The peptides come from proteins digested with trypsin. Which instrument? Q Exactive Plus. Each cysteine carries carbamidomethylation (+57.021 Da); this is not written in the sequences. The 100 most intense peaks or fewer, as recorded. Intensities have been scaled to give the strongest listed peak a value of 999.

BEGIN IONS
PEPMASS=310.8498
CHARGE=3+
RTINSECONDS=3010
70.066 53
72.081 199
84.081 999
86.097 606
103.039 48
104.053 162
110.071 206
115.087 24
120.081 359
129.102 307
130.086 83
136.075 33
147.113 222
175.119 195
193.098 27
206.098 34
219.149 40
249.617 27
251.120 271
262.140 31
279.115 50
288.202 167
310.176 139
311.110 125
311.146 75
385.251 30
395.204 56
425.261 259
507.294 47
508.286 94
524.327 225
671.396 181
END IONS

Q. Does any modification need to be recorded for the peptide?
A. No, none to report.

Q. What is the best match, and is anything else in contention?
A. KMFVHLR
Estimated confidence: 99%

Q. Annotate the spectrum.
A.
m/z 175.119: y1
m/z 288.202: y2
m/z 425.261: y3
m/z 524.327: y4
m/z 671.396: y5
m/z 251.120: int. MF-CO
m/z 279.115: int. MF
m/z 72.081: V immonium
m/z 84.081: K-NH3 immonium
m/z 86.097: L/I immonium
m/z 104.053: M immonium
m/z 110.071: H immonium
m/z 120.081: F immonium

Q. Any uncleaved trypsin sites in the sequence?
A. 1, located after K1.

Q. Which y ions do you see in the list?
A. y1, y2, y3, y4 and y5.